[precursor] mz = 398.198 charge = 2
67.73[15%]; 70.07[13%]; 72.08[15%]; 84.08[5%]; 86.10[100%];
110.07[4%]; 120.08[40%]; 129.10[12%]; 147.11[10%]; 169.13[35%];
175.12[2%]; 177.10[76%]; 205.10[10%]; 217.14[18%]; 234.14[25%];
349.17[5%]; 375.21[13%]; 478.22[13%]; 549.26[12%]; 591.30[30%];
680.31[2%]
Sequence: GFIEDSK, 50% or GFLEDSK, 50%
Leucine and isoleucine cannot be told apart here.
Fragment annotation under the best match: imm. K-NH3 84.08, imm. L/I 86.10, imm. F 120.08, y1-H2O 129.10, y1 147.11, a2 177.10, b2 205.10, y2 234.14, y3 349.17, y4 478.22, y5 591.30

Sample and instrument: The sample material stems from Pseudomonas putida KT2440. The sample: strain: PaW85 (KT2440 isogenic); material: whole cells; genotype: truA deletion; medium: M9 glucose + casamino acids; time: mid-log phase. Digestion of the proteins employed trypsin. The measurements were made on LTQ Orbitrap XL.